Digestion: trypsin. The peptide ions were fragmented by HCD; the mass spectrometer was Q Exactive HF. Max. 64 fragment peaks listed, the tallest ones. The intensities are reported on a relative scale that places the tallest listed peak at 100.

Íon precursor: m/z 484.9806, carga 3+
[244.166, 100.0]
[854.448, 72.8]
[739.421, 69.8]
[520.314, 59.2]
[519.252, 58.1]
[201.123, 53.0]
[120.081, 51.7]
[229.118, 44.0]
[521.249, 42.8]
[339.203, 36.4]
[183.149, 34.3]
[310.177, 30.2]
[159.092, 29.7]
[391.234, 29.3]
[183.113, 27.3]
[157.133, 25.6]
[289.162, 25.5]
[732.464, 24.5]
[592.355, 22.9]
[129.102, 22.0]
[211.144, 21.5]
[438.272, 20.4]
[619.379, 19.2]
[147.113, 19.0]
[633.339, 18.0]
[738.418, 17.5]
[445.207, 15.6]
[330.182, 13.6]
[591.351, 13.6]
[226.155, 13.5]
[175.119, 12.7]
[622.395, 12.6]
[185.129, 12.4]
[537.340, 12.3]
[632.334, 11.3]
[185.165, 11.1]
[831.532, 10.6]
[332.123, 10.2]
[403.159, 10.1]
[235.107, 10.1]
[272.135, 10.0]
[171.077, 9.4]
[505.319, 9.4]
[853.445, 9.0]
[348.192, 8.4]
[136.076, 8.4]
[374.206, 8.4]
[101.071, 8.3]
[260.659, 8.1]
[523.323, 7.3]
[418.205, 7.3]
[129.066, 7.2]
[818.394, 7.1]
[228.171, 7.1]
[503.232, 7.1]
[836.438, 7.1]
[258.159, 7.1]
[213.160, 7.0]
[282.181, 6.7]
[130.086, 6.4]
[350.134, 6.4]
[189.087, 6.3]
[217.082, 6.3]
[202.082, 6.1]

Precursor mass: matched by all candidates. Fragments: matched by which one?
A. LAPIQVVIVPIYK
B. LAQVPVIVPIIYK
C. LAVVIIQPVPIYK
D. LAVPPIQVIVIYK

A
Matched b and y ion counts: 11 for A, 4 for B, 6 for C and 3 for D.

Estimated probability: 90%
Peak identities:
101.071 imm(Q)
129.102 y1-H2O
130.086 y1-NH3
136.076 imm(Y)
147.113 y1
157.133 a2
185.129 b2
260.659 y4++
282.181 b3
310.177 y2
505.319 b5-H2O
520.314 y4
523.323 b5
619.379 y5
622.395 b6
732.464 y6
831.532 y7
Probably mixed in: IDFSIFPK/2 at m/z 483.77, with b2 229.118, y2 244.166, y3 391.234, y5 591.351, y6 738.418, y7 853.445